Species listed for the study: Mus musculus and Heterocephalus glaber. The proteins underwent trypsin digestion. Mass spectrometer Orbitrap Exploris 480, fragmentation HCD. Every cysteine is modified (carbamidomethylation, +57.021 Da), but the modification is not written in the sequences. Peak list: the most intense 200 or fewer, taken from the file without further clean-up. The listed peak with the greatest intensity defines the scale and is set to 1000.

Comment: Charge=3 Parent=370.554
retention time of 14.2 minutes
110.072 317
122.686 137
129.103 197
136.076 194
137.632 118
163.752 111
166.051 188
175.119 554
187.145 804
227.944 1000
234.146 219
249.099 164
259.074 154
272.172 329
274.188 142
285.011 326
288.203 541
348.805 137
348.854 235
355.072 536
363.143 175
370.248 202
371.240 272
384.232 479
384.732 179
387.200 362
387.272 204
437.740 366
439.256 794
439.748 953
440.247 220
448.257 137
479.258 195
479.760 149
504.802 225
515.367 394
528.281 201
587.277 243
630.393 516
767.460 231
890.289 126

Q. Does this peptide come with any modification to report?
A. No modification to report.

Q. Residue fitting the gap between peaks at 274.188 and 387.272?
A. Measured gap 113.084 versus residue mass 113.084: a match to leucine or isoleucine (L/I).

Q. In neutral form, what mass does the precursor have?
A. Subtract 1.00728 from the m/z and multiply the result by 3: 1108.640 Da.

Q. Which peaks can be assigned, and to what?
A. 175.12 is y1 +R, 274.19 is y2 +V, 387.27 is y3 +L, 515.37 is y4 +K, 630.39 is y5 +D, 767.46 is y6 +H, 384.23 is y6++, 448.26 is y7++ +Q, 504.80 is y8++ +L, 439.26 is y7-H2O++, 439.75 is y7-NH3++, 187.15 is a2, 110.07 is imm(H), 384.73 is y6++ 13C, 440.25 is y7-NH3++ 13C

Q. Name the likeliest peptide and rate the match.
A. TLQHDKLVR (almost certain)

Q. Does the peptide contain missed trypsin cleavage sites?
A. Cleavage was missed after K6, for a total of 1.